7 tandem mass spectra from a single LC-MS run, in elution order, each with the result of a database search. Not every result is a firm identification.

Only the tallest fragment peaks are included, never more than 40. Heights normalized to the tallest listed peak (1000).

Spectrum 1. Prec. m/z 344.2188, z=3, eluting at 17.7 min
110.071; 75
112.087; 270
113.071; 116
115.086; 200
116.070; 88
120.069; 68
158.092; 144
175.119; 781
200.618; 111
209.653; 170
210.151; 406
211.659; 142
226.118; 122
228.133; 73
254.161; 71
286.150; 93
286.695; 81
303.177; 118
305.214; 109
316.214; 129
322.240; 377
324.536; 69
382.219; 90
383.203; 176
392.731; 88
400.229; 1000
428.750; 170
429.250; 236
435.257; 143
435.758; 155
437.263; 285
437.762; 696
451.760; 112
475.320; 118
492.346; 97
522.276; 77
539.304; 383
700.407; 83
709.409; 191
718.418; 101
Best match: (+304.21)-LRGPGAR, probability 0.25; alternatively (+304.21)-LGRPGAR, probability 0.15
Assigned peaks, taking the likeliest candidate: 112.087 = imm(R-NH3), 158.092 = y1-NH3, 175.119 = y1, 200.618 = y4 2+, 226.118 = internal PGA, 286.150 = y3-NH3, 303.177 = y3, 305.214 = cleaved tag, 316.214 = b3 2+, 382.219 = y4-H2O, 383.203 = y4-NH3, 400.229 = y4

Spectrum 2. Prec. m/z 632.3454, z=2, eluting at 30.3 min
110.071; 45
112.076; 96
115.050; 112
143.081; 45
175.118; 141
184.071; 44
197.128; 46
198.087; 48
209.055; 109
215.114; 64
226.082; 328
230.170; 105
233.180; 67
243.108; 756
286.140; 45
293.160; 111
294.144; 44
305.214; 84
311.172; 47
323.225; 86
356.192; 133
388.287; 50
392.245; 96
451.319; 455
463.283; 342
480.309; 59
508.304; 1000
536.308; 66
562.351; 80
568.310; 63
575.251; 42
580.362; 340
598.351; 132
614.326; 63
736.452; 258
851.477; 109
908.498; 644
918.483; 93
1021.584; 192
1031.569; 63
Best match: no confident match

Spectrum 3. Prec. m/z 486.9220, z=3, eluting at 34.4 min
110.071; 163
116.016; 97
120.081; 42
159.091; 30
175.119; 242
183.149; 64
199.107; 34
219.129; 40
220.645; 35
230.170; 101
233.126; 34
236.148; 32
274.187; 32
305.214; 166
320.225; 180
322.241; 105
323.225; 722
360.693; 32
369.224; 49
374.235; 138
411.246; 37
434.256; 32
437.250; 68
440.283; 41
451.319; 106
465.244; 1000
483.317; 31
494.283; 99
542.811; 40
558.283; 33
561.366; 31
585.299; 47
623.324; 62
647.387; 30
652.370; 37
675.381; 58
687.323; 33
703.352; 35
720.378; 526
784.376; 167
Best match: (+304.21)-C(+57.02)PLPEM(+15.99)HVR, probability 0.95
Assigned peaks: 110.071 = imm(H), 175.119 = y1, 274.187 = y2, 305.214 = cleaved tag, 411.246 = y3, 437.250 = a1, 465.244 = b1, 494.283 = y4-CH4SO, 558.283 = y4, 623.324 = y5-CH4SO, 647.387 = a3, 675.381 = b3, 687.323 = y5, 720.378 = y6-CH4SO, 784.376 = y6

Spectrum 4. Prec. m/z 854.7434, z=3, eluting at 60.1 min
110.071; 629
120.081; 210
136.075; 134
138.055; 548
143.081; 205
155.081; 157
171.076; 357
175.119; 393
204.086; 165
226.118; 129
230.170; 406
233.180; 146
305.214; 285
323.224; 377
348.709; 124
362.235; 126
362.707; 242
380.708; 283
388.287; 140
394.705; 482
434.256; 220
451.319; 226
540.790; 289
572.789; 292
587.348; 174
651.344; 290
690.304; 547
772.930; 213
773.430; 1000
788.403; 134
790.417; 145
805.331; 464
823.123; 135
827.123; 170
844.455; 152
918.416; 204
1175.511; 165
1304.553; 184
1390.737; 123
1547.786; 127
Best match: no confident match

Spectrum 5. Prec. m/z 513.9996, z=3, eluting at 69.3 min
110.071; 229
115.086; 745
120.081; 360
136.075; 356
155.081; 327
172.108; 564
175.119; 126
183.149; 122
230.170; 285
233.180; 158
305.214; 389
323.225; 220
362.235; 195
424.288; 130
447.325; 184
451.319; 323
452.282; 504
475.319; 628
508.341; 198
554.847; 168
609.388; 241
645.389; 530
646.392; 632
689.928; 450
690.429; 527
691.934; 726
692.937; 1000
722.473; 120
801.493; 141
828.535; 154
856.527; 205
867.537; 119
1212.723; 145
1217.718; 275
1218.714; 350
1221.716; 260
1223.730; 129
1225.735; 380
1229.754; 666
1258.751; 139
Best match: (+304.21)-FPLRLTGK(+304.21), probability 0.90
Assigned peaks: 120.081 = imm(F), 305.214 = cleaved tag, 424.288 = a1, 451.319 = y1, 452.282 = b1, 508.341 = y2, 609.388 = y3, 722.473 = y4, 801.493 = b4-NH3

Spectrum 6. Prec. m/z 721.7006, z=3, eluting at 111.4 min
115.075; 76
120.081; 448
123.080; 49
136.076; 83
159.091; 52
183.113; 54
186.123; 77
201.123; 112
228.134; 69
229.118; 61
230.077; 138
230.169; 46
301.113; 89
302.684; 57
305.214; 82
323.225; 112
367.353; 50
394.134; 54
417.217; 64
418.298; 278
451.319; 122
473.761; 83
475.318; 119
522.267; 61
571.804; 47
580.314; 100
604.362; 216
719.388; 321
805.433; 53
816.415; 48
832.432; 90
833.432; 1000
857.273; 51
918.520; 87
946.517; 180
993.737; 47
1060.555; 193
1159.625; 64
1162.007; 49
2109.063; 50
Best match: no peptide assigned

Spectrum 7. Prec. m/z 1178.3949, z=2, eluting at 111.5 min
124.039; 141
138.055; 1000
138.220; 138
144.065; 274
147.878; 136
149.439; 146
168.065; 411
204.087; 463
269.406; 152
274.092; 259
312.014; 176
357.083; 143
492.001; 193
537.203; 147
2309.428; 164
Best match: not identified

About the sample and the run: Sample origin: Homo sapiens. Digestion protease: trypsin. The peptide ions were fragmented by HCD; the mass spectrometer was Orbitrap Exploris 480.